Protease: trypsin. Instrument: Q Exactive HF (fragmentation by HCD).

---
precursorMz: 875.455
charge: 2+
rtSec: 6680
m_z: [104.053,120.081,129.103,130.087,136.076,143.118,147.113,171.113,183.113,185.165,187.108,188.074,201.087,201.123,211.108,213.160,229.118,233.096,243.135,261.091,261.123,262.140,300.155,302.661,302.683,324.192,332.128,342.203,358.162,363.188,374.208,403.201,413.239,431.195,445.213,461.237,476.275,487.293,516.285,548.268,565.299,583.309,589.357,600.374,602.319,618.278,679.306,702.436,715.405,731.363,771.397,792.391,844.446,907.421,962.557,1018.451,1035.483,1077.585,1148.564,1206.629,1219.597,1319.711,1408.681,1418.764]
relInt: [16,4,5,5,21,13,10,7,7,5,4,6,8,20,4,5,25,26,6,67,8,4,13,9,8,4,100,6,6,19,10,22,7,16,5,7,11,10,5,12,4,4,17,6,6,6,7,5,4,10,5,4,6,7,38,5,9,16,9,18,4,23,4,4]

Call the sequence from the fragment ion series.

The neutral mass calculated from the precursor m/z 875.455 and charge 2+ is 1748.895 Da.

y ladder as read from the C-terminus, with water plus a proton (19.018) as the base:
y1 147.113: +128.095 = K
y2 262.140: +115.027 = D
y3 363.188: +101.048 = T
y4 476.275: +113.087 = L/I
y5 589.357: +113.082 = L/I
y6 702.436: +113.079 = L/I
y8 962.557: +260.121 = maybe L/I + M(+15.99), or P + Y; order not shown
y9 1077.585: +115.028 = possibly D
y10 1206.629: +129.044 = E
y11 1319.711: +113.082 = L/I
The last y ion falls 430.19 short of MH+, which corresponds to a gap of unknown composition

Stepping through the b ions from the N-terminus, beginning from a proton (1.007):
b2 261.091: +260.084 = maybe E + M; order not shown
b3 332.128: +71.037 = A
b4 431.195: +99.067 = V

The steps fix <260.084>AVLE<115.028><260.121>LLLTDK, where a mass stands for residues that they leave open. Read L as L or I.

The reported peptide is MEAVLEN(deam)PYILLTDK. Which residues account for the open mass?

- ME: calculated 260.083, observed 260.084
- N(deam): calculated 115.027, observed 115.028
- PY: calculated 260.116, observed 260.121
The peptide's calculated mass is 1748.891 Da.

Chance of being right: 99%
Fragment matches:
b3: 332.13
b2: 261.09
y8: 962.56
a2: 233.10
y11: 1319.71
a4: 403.20
imm Y: 136.08
y3: 363.19
y10: 1206.63
y5: 589.36
b4: 431.20
y9: 1077.59
imm M: 104.05
EAV internal: 300.16
AV-28 internal: 143.12
y4: 476.28
y1: 147.11
PYI internal: 374.21
PYIL internal: 487.29
EA internal: 201.09
PY internal: 261.12
EAVL internal: 413.24
AV internal: 171.11
PYILL internal: 600.37
LE internal: 243.14
VLE internal: 342.20
LEN(deam) internal: 358.16
y1-18: 129.10
y6: 702.44
VL-28 internal: 185.17
VL internal: 213.16
y1-17: 130.09
y2: 262.14
VLE-18 internal: 324.19